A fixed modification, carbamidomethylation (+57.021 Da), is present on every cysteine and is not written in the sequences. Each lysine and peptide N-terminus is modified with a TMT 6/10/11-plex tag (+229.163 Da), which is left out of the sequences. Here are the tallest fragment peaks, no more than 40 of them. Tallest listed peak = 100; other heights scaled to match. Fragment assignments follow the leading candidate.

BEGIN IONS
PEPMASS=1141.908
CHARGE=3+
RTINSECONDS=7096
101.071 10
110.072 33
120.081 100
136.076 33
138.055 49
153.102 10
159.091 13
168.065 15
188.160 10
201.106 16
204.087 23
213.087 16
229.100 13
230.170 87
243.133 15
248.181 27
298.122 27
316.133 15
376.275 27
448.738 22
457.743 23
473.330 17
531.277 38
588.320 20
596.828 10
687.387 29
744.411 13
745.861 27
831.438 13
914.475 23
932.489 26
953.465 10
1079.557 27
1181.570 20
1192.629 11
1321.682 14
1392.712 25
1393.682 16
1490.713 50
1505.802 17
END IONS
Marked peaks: 953.465 -> y7, 1181.570 -> y9 +VE, 1490.713 -> y12 +PPD, 745.861 -> y12²⁺, 588.320 -> b4, 687.387 -> b5 +V, 744.411 -> b6 +G, 831.438 -> b7 +S, 932.489 -> b8 +T, 1079.557 -> b9 +F, 1192.629 -> b10 +L, 1321.682 -> b11 +E, 1392.712 -> b12 +A, 1505.802 -> b13 +I, 914.475 -> b8-H2O, 201.106 -> internal-PM-CO, 213.087 -> internal-PD, 229.100 -> internal-PM, 243.133 -> internal-LE, 298.122 -> internal-PMS-H2O, 316.133 -> internal-PMS, 120.081 -> Imm-F, 230.170 -> intact tag
Candidate: GTEAVGSTFLEAIPMSLPPDVEFNRPFLC
Assignment confidence: 0.99
Formula: C152[13C]4H240N35[15N]O46S2 | Calculated mass: 3422.7093 Da | Intensity explained: 62% | Cleavages seen: 13 of 28 | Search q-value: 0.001 | Source protein: Alpha-1-antiproteinase (SERPINA1, P34955) | Residues: 366-394 | Protein's organism: Bos taurus | Termini: one end was not made by the enzyme | Order not fixed by the main ion series: G1-A4, P14-L17, P18-D20, V21-E22, F23-C29

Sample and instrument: Organism: Bos taurus. BCA protein assay; 35 µg protein reduced (DTT), alkylated (IAA), acetone-precipitated, trypsin-digested; TMT sixplex labelling with pooled internal standard; DDA LC-MS/MS on Q Exactive. The digesting enzyme was trypsin. The peptides were measured on Q Exactive.